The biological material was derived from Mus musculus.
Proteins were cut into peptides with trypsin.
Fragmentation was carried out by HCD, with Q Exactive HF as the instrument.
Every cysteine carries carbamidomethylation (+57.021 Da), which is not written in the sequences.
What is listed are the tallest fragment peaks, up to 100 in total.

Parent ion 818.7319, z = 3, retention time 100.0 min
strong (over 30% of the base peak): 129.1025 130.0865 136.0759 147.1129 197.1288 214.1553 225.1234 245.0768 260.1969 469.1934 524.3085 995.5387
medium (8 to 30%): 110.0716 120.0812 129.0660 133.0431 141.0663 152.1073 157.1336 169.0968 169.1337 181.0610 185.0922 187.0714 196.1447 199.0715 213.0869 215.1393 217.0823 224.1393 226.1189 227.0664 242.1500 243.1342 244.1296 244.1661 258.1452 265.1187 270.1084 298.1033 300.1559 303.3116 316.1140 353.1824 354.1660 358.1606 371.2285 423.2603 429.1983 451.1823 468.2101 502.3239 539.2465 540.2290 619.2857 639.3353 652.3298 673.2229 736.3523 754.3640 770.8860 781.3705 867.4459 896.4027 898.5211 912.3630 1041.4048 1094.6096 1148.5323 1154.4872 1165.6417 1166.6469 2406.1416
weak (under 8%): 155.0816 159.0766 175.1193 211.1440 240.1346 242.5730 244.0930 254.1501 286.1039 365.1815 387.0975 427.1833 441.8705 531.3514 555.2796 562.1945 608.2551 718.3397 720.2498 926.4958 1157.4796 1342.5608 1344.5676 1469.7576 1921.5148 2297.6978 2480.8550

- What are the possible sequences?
  QLEDAIEDCTNAVKLDDTYIK
Match confidence: 99%

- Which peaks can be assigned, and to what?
  147.1129 -> y(1); 260.1969 -> y(2); 423.2603 -> y(3); 524.3085 -> y(4); 639.3353 -> y(5); 754.3640 -> y(6); 867.4459 -> y(7); 995.5387 -> y(8); 1094.6096 -> y(9); 1165.6417 -> y(10); 770.8860 -> y(13)++; 242.1500 -> b(2); 129.1025 -> y(1)-H2O; 130.0865 -> y(1)-NH3; 736.3523 -> y(6)-H2O; 224.1393 -> b(2)-H2O; 225.1234 -> b(2)-NH3; 353.1824 -> b(3)-H2O; 354.1660 -> b(3)-NH3; 468.2101 -> b(4)-H2O; 469.1934 -> b(4)-NH3; 539.2465 -> b(5)-H2O; 540.2290 -> b(5)-NH3; 652.3298 -> b(6)-H2O; 781.3705 -> b(7)-H2O; 896.4027 -> b(8)-H2O; 1157.4796 -> b(10)-H2O; 1342.5608 -> b(12)-H2O; 214.1553 -> a(2); 159.0766 -> int(DA-CO); 187.0714 -> int(DA); 199.0715 -> int(DT-H2O); 215.1393 -> int(LE-CO); 217.0823 -> int(DT); 227.0664 -> int(ED-H2O); 243.1342 -> int(LE); 245.0768 -> int(ED); 265.1187 -> int(TY); 298.1033 -> int(EDA-H2O); 300.1559 -> int(DAI); 316.1140 -> int(EDA); 358.1606 -> int(LED); 429.1983 -> int(LEDA); 133.0431 -> Imm-C(cam); 136.0759 -> Imm-Y; 1166.6469 -> y(10) M+1

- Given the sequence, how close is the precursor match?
  Compared with the calculated m/z (818.7283), the error amounts to +4.4 ppm.

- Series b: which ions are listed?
  b2.